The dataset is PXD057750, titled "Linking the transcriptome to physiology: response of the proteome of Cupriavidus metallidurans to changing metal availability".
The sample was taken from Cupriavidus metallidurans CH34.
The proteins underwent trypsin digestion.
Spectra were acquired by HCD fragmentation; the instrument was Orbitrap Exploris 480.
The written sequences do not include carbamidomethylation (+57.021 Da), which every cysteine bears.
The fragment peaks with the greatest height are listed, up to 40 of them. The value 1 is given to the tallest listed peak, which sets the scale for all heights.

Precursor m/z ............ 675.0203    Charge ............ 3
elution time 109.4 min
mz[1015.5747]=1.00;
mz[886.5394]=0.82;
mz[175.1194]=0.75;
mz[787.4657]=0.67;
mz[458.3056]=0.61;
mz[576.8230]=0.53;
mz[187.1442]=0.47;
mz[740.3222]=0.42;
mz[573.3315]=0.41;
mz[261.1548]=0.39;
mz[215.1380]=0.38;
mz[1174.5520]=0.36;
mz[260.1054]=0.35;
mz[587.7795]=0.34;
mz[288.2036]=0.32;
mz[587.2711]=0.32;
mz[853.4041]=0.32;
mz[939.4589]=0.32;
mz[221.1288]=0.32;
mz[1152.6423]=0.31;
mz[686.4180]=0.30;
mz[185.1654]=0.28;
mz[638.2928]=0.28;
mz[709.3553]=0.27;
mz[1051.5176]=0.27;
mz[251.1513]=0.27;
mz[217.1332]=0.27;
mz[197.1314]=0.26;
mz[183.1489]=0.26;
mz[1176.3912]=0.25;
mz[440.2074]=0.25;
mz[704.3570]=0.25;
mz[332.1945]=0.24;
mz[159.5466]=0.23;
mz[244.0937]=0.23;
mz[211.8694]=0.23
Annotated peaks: [(175.1194, "y1"), (187.1442, "internal TL-28"), (215.1380, "internal TL"), (244.0937, "b2"), (251.1513, "internal LH"), (288.2036, "y2"), (458.3056, "y4"), (573.3315, "y5"), (576.8230, "y10(2+)"), (686.4180, "y6"), (740.3222, "b7-18"), (787.4657, "y7"), (853.4041, "b8-18"), (886.5394, "y8"), (1015.5747, "y9"), (1152.6423, "y10")]
First choice: QDANTLDLHEVTIDAVLR - 99%
PTMs: none
Formula: C86H143N25O31
Precursor error: +0.4 ppm
Intensity explained: 58%
Bond coverage: 10 of 17
From protein: FMN dependent NADH:quinone oxidoreductase (azoR, Q1LN03)
Location: 145-162
Neutral mass: 2022.039 Da